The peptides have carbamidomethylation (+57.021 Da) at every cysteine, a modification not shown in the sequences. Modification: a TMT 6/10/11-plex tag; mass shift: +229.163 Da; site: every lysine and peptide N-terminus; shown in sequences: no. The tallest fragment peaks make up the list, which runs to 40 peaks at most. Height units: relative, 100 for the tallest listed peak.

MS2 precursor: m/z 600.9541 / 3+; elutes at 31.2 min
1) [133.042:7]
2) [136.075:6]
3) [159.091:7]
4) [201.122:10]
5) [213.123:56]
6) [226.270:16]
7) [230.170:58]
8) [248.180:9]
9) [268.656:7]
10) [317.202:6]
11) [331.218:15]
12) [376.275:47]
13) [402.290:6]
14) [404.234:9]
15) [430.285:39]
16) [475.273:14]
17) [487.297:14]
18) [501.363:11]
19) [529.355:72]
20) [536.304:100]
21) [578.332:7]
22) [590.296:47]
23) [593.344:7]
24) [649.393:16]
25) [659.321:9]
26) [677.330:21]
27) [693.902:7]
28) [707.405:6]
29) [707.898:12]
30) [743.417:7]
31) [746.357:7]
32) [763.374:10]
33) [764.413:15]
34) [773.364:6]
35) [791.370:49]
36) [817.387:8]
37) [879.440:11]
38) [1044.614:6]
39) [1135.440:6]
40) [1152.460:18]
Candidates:
1) SSADSNMDDICK (prob. 99%)
Modifications: only the fixed ones; Monoisotopic mass: 1799.8435 Da; Precursor error: -1.7 ppm; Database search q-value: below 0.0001; Species: Homo sapiens; Order not fixed by the main ion series: none
Interpreted peaks:
133.042: immonium C(cam)
230.170: whole tag
268.656: y2²⁺
317.202: b1
376.275: y1
404.234: b2
475.273: b3
536.304: y2
590.296: b4
649.393: y3
659.321: b5-H2O
677.330: b5
763.374: a6
764.413: y4
773.364: b6-H2O
791.370: b6
879.440: y5
1135.440: b9-NH3
1152.460: b9

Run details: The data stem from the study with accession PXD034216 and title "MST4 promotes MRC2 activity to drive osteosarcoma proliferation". Sample species: Homo sapiens. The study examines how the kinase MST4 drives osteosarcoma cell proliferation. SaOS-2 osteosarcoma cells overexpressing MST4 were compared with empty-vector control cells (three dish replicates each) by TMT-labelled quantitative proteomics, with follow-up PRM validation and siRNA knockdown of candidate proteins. For digestion, trypsin was used. Instrument and fragmentation method: Orbitrap Fusion, HCD.